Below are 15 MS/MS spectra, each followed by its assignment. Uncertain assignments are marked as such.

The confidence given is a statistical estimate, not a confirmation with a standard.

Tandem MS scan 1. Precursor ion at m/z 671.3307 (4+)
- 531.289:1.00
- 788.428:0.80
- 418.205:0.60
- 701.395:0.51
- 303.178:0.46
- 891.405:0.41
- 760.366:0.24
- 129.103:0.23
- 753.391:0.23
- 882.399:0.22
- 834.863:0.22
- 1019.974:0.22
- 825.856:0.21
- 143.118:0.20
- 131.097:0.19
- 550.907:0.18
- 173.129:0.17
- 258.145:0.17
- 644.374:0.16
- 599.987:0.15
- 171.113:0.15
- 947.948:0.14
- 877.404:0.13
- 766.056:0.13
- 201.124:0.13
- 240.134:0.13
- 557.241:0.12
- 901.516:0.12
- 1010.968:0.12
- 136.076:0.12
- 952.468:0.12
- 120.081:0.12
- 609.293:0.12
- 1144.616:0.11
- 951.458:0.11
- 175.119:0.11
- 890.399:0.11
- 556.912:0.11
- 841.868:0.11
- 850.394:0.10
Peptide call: none found

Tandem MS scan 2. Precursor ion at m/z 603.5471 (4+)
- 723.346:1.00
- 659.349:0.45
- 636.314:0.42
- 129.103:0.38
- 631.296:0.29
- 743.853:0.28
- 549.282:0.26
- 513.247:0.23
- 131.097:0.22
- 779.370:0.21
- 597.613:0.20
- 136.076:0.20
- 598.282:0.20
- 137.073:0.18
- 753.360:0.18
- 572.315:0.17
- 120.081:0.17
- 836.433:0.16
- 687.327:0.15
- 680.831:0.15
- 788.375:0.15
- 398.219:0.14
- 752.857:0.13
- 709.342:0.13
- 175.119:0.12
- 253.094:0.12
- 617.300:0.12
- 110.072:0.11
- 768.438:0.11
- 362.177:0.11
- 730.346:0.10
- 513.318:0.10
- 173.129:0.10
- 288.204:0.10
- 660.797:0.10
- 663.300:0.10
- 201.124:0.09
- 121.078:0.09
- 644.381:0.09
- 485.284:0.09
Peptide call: FLHDPSKDTGYVGSALSSNM(ox)IR (high)
Monoisotopic mass: 2410.1587 Da; Share of listed intensity explained: 72%; Residues whose order the peaks leave open: F1-H3, P5-Y11, N19-M20
Matched peaks:
723.346  y6
659.349  y6-CH4SO
636.314  y5
631.296  b11^2
743.853  b14-H2O^2
549.282  y4
513.247  b4
779.370  b15-H2O^2
136.076  Y immonium
753.360  b14^2+i
572.315  y5-CH4SO
120.081  F immonium
836.433  y7
680.831  b12^2
788.375  b15^2
398.219  b3
752.857  b14^2
709.342  b13^2
175.119  y1
253.094  HD internal
110.072  H immonium
362.177  y6^2
173.129  LS-CO internal
288.204  y2
201.124  LS internal
485.284  y4-CH4SO

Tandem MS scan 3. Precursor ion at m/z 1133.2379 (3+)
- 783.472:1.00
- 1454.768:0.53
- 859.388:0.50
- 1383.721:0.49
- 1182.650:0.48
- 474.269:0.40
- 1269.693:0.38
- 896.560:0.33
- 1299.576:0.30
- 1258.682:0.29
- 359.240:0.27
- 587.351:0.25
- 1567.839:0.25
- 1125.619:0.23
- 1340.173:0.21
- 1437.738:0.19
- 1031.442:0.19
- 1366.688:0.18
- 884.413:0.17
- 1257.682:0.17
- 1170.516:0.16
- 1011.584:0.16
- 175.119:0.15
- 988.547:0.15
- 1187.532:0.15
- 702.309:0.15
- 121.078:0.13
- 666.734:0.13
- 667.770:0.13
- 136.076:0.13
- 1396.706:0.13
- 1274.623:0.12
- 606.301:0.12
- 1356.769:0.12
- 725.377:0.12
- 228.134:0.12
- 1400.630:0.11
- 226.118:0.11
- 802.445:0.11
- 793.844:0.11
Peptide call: LNDENGQLM(ox)GVDTSNLLIANSGNDLPVIDLAR (high)
Monoisotopic mass: 3396.6831 Da; Share of listed intensity explained: 65%; Residues whose order the peaks leave open: L1-N2, D3-L8, G10-V11, D12-L17, P26-V27, L30-A31
Matched peaks:
783.472  y7
1454.768  y14
1383.721  y13
1182.650  y11
474.269  y4
1269.693  y12
896.560  y8
359.240  y3
587.351  y5
1567.839  y15
1125.619  y10
1437.738  y14-NH3
1031.442  b9
1366.688  y13-NH3
884.413  b8
1170.516  b11-NH3
1011.584  y9
175.119  y1
1187.532  b11
228.134  b2

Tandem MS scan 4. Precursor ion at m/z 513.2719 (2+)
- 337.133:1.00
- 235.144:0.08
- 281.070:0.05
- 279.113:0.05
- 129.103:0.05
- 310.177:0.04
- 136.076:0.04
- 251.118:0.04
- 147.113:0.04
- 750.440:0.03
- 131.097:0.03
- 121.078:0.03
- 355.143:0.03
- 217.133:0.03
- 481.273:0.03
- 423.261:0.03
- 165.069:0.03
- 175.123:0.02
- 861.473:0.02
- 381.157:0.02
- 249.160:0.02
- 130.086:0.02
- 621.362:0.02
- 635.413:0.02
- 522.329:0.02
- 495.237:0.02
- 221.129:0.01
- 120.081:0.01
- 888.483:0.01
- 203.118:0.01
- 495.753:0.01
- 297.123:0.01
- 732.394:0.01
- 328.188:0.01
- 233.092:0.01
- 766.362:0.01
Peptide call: none found

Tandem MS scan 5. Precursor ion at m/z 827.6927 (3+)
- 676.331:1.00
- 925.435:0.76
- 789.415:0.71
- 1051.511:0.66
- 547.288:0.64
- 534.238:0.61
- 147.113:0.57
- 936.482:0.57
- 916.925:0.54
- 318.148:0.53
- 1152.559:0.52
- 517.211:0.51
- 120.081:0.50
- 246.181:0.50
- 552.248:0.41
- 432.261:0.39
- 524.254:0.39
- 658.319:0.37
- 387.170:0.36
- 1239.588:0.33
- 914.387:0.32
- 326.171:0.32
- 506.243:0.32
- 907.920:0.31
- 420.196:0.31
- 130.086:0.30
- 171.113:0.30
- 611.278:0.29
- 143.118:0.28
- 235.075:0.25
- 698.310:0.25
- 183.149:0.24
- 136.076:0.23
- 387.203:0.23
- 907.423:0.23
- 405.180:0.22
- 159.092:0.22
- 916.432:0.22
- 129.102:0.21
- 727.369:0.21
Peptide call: GLM(ox)SFPLDGNNS(ph)TDFIEDWVK (medium); else GLM(ox)S(ph)FPLDGNNSTDFIEDWVK (very low)
Matched peaks under the best match:
676.331  y5
789.415  y6
1051.511  y8
547.288  y4
534.238  b5-H2O
147.113  y1
936.482  y7
318.148  b3
1152.559  y9
120.081  F immonium
246.181  y2
552.248  b5
432.261  y3
524.254  a5
658.319  y5-H2O
387.170  b4-H2O
326.171  PLD internal
130.086  y1-NH3
171.113  b2
611.278  PLDGNN internal
143.118  a2
235.075  M(ox)S internal
405.180  b4
159.092  W immonium
916.432  b9-H2O
129.102  y1-H2O

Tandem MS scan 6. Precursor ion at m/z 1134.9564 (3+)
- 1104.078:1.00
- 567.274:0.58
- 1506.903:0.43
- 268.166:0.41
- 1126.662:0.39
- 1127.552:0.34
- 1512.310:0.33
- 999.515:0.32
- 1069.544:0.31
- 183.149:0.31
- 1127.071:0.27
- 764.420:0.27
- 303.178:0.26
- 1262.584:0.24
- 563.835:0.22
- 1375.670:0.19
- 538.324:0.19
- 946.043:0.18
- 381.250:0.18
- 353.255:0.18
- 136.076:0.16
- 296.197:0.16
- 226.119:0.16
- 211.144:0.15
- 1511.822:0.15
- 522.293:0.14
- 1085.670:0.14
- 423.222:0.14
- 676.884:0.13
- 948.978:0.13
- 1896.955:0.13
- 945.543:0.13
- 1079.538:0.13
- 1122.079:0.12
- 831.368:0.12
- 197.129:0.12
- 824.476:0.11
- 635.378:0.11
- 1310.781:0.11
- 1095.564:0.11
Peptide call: unidentified

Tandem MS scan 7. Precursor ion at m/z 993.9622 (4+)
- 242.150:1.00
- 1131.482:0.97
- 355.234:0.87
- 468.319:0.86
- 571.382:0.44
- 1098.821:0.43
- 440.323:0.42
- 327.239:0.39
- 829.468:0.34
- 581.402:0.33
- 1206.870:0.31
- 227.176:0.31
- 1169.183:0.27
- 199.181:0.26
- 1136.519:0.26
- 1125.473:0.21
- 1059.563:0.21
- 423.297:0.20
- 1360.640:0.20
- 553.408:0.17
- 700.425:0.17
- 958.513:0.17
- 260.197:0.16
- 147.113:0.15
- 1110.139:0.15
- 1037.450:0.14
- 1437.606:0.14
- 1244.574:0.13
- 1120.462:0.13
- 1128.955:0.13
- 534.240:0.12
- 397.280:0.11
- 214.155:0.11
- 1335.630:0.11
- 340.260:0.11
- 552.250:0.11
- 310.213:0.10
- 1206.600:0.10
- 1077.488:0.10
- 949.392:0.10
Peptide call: unassigned

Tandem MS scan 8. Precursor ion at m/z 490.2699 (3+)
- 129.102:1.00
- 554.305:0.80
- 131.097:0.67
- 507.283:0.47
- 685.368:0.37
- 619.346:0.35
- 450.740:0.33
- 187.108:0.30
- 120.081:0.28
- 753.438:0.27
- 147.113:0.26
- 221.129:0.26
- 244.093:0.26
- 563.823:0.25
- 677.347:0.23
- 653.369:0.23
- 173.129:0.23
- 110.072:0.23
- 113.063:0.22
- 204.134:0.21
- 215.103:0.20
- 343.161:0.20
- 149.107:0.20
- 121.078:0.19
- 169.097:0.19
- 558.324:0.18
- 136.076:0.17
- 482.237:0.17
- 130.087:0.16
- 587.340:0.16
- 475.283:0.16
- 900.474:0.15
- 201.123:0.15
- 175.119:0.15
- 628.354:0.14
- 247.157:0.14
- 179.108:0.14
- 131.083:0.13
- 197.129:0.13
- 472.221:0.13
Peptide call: VDQIIM(ox)AKPAGGPR (high)
Monoisotopic mass: 1467.7868 Da; Share of listed intensity explained: 40%; Residues whose order the peaks leave open: A7-K8, P9-P13
Matched peaks:
554.305  y6
507.283  y10^2
685.368  y13^2
619.346  y12-NH3^2
450.740  y9^2
187.108  a2
753.438  y8
563.823  y11^2
653.369  y13-CH4SO^2
215.103  b2
343.161  b3
475.283  y10-CH4SO^2
900.474  y9
175.119  y1

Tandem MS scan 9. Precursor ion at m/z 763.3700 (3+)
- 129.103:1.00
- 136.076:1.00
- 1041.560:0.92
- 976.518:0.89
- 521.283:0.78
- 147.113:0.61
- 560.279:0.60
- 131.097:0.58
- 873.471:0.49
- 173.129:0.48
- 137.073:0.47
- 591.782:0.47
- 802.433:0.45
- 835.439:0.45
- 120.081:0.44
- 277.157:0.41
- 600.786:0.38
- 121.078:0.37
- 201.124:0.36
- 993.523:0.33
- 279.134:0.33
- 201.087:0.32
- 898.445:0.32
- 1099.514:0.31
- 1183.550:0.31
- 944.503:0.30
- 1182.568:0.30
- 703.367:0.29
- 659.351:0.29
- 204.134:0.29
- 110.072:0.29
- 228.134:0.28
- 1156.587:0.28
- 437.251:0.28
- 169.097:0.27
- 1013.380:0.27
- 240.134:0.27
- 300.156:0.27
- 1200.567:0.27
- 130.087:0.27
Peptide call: not identified

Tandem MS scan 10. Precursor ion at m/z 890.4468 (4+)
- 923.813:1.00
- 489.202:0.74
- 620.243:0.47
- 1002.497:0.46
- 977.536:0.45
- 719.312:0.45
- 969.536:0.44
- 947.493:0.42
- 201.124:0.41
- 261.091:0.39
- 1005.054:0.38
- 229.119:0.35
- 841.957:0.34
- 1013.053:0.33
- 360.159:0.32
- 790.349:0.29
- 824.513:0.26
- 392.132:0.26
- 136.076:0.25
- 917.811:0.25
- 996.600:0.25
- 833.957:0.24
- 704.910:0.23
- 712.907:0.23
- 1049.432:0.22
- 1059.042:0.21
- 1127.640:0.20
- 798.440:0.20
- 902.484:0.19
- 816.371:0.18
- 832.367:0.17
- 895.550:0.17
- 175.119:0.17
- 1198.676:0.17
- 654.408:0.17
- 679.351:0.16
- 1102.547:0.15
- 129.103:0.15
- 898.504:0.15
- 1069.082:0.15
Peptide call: DIMEMVAPAGPM(ox)YQAGTLSGNPLAMTAGIHTLKR (medium); else DIMEMVAPAGPMYQAGTLSGNPLAM(ox)TAGIHTLKR (very low)
Matched peaks under the best match:
923.813  y27^3
489.202  b4
620.243  b5
719.312  b6
969.536  y19^2
947.493  y28^3
201.124  a2
261.091  ME internal
1005.054  y20^2
229.119  b2
360.159  b3
790.349  b7
824.513  y7
392.132  MEM internal
136.076  Y immonium
996.600  y9
833.957  y16^2
704.910  y13^2
1127.640  y10
895.550  y8
175.119  y1
1198.676  y11
654.408  y5
1069.082  y21^2

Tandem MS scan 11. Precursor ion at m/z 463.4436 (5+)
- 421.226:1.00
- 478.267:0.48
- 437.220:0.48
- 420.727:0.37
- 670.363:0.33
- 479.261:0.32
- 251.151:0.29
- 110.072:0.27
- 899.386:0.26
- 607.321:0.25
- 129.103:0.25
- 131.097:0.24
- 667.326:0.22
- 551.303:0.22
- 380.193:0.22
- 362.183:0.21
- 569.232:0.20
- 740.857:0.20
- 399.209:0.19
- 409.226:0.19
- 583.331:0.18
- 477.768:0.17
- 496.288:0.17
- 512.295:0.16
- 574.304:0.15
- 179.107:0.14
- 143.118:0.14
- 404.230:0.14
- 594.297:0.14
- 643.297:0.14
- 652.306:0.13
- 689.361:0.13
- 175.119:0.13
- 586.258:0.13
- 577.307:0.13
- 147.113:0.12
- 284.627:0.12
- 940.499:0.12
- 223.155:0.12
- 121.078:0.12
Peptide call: HLEVQLLC(cam)DKHGNVSALHSR (high)
Monoisotopic mass: 2312.1808 Da; Share of listed intensity explained: 41%; Residues whose order the peaks leave open: H1-L2, C8-H11, G12-V14, H18-S19
Matched peaks:
437.220  KHGN internal
670.363  y6
479.261  b4
251.151  b2
110.072  H immonium
607.321  b5
380.193  b3
362.183  b3-H2O
740.857  y13^2
399.209  y3
409.226  SALH internal
583.331  y5
512.295  y4
175.119  y1
940.499  y9
223.155  a2

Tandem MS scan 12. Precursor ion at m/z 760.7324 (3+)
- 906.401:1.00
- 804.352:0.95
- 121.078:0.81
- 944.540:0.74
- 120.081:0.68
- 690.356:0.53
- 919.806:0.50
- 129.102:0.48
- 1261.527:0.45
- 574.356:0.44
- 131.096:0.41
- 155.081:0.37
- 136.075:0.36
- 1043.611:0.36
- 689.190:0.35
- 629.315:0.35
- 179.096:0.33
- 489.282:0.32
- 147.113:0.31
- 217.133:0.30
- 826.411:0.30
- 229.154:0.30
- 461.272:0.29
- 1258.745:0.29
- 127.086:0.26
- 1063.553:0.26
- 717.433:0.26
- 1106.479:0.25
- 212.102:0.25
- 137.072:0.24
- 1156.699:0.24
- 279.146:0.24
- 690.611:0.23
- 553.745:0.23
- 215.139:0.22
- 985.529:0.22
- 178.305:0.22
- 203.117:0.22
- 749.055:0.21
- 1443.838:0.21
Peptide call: unassigned

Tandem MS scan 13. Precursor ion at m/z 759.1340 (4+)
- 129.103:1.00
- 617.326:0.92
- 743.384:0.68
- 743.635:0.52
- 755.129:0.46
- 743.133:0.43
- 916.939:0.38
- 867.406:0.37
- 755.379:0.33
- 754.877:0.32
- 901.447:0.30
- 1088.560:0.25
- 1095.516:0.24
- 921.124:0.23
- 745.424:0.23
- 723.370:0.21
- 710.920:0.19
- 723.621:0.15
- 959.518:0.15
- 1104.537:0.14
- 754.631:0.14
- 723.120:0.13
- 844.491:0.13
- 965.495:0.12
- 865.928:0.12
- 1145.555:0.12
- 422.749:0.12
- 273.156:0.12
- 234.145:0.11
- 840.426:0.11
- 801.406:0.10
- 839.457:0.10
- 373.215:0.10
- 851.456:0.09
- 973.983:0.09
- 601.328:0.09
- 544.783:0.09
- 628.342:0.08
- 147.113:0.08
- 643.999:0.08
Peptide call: SGKNQLM(ox)ESLKAEGEDVIEDVKPTGQSK (high)
Monoisotopic mass: 3032.4972 Da; Share of listed intensity explained: 94%; Residues whose order the peaks leave open: S1-G2, N4-Q5, M7-L10, G14-D16, P23-Q26
Matched peaks:
129.103  y1-H2O
617.326  y6
743.384  precursor-CH4SO^4+i
743.635  precursor-CH4SO^4+2i
755.129  precursor-NH3^4+i
743.133  precursor-CH4SO^4
916.939  b17^2
867.406  b16^2
755.379  precursor-NH3^4+2i
754.877  precursor-NH3^4
901.447  y17^2
1088.560  y10
1095.516  b20^2
921.124  y25^3
745.424  y7
723.370  y26^4+i
723.621  y26^4+2i
959.518  y9
1104.537  b10
754.631  precursor-H2O^4
723.120  y26^4
844.491  y8
965.495  y18^2
865.928  y16^2
422.749  y8^2
273.156  b3
234.145  y2
840.426  y23^3
801.406  y15^2
373.215  y7^2
601.328  y11^2
544.783  y10^2
628.342  b6
147.113  y1
643.999  y18^3

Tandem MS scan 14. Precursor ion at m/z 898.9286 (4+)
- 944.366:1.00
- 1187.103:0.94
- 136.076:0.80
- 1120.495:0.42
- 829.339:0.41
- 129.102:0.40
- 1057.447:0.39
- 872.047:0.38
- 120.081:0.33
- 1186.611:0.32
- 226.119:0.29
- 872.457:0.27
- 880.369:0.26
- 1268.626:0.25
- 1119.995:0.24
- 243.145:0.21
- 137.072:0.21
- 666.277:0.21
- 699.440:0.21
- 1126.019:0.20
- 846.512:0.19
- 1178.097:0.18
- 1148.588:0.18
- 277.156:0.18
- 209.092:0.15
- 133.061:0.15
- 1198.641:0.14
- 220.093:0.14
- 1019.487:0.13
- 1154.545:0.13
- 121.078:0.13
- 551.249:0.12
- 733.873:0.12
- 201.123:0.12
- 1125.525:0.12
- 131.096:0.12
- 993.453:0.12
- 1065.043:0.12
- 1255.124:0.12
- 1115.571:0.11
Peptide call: none found

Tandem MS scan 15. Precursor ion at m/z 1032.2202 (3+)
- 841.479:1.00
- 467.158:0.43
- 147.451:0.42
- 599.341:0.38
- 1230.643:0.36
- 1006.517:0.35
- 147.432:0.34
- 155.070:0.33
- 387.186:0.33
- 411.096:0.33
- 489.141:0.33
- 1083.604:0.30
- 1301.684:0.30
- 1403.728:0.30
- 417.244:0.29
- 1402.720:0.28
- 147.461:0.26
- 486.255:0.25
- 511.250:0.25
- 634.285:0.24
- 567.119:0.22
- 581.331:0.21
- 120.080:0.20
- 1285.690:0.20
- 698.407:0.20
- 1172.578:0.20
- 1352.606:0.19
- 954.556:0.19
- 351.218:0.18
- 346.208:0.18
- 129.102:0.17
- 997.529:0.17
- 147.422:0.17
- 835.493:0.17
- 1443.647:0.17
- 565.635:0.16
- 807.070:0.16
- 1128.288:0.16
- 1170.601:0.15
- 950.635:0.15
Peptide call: unassigned

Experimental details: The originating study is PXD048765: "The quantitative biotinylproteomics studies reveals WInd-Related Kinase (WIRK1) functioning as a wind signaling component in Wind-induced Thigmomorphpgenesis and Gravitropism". The sample is from Arabidopsis thaliana. The instrument used was Orbitrap Fusion Lumos.